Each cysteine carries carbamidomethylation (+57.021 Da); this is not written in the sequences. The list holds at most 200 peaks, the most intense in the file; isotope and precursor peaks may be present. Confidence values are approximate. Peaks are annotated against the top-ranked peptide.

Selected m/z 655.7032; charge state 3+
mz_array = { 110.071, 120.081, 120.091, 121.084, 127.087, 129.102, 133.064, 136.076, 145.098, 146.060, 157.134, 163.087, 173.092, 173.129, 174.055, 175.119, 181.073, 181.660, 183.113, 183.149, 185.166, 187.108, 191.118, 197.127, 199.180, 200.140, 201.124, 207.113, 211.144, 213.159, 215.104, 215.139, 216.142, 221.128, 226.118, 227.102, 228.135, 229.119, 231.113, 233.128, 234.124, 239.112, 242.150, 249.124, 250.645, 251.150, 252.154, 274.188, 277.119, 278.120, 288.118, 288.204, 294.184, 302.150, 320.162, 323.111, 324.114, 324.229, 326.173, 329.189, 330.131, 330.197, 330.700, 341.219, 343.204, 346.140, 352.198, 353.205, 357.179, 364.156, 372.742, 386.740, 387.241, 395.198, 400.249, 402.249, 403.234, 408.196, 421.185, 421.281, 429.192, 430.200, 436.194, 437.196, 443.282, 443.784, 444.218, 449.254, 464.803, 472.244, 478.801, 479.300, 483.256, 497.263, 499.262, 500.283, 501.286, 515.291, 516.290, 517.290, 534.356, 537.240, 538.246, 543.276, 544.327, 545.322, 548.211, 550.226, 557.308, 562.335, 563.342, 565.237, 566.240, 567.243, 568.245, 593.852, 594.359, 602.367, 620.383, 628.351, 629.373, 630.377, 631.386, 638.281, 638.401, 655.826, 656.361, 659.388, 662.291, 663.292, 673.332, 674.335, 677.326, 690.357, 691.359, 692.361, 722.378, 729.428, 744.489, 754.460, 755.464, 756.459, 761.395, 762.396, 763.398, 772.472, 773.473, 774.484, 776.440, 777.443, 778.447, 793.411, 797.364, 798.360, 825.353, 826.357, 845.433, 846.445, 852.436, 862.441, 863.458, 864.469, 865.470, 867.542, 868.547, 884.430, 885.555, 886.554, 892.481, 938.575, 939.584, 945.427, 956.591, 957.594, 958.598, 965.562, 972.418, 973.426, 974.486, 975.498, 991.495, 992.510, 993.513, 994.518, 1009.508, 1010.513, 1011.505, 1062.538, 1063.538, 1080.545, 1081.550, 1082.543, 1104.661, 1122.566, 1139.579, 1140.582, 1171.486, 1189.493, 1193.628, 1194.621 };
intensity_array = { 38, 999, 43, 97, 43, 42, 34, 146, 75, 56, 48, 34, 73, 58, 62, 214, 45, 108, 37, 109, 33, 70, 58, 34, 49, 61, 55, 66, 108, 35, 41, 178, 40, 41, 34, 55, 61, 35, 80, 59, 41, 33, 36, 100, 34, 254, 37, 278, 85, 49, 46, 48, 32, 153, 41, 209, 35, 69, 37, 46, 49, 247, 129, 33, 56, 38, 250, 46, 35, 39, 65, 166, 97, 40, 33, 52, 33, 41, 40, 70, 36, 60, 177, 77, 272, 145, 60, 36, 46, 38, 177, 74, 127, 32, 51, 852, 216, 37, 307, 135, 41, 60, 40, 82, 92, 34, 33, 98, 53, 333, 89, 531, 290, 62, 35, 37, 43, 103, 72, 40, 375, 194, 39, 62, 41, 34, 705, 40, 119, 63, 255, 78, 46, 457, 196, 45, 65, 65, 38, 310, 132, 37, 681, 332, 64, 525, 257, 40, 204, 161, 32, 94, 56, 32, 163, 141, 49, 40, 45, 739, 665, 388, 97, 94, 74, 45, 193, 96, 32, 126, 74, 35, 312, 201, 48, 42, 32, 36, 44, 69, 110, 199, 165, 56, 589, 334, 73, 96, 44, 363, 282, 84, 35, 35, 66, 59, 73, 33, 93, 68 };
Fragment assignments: 175.12 y1, 274.19 y2, 403.23 y3, 500.28 y4, 250.65 y4^2, 690.36 y5, 761.40 y6, 862.44 y7, 1009.51 y8, 1080.55 y9, 1193.63 y10, 251.15 b2, 352.20 b3, 449.25 b4, 562.34 b5, 659.39 b6, 330.20 b6^2, 772.47 b7, 386.74 b7^2, 885.56 b8, 443.28 b8^2, 956.59 b9, 478.80 b9^2, 483.26 y4-NH3, 673.33 y5-NH3, 991.50 y8-H2O, 1062.54 y9-H2O, 544.33 b5-H2O, 754.46 b7-H2O, 867.54 b8-H2O, 938.58 b9-H2O, 593.85 b11-H2O^2, 629.37 b12-H2O^2, 145.10 TA-CO internal, 173.09 TA internal, 183.15 PL-CO internal, 201.12 EV-CO internal, 211.14 PL internal, 221.13 FT-CO internal, 227.10 PE internal, 229.12 EV internal, 231.11 FT-H2O internal, 239.11 HT internal, 249.12 FT internal, 302.15 AFT-H2O internal, 320.16 AFT internal, 324.23 LPL internal, 326.17 PEV internal, 421.28 PLPL internal, 110.07 H immonium, 120.08 F immonium, 121.08 F immonium 13C, 252.15 b2 13C, 330.70 b6^2 13C, 353.21 b3 13C, 387.24 b7^2 13C, 443.78 b8^2 13C, 479.30 b9^2 13C, 501.29 y4 13C, 563.34 b5 13C, 594.36 b11-H2O^2 13C, 674.34 y5-NH3 13C, 691.36 y5 13C, 692.36 y5 13C2, 755.46 b7-H2O 13C, 762.40 y6 13C, 763.40 y6 13C2, 773.47 b7 13C, 774.48 b7 13C2, 868.55 b8-H2O 13C, 886.55 b8 13C, 939.58 b9-H2O 13C, 957.59 b9 13C, 958.60 b9 13C2, 1010.51 y8 13C, 1063.54 y9-H2O 13C, 1081.55 y9 13C, 1194.62 y10 13C
Putative peptide: LHTPLPLLAFTAW[Trp->Kynurenin]PEVR - fairly high
Modified residues: oxidation to kynurenine on W13
Formula: C94H145N23O23
Error: -0.3 ppm
Intensity explained: 58%
Bonds covered: 15 of 16
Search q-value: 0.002
Protein: Pyruvate kinase (pyk, P9WKE5)
Protein positions: 386-402
Species: Mycobacterium tuberculosis
Residues whose order the peaks leave open: L1-H2

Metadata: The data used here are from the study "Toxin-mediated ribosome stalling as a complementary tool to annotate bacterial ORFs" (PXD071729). Species sampled: Mycobacterium tuberculosis H37Rv. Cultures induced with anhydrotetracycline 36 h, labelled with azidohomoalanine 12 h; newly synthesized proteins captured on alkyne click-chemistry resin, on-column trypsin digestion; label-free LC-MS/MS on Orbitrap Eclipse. The protein sample was treated with trypsin for digestion. Instrument of acquisition: Orbitrap Eclipse.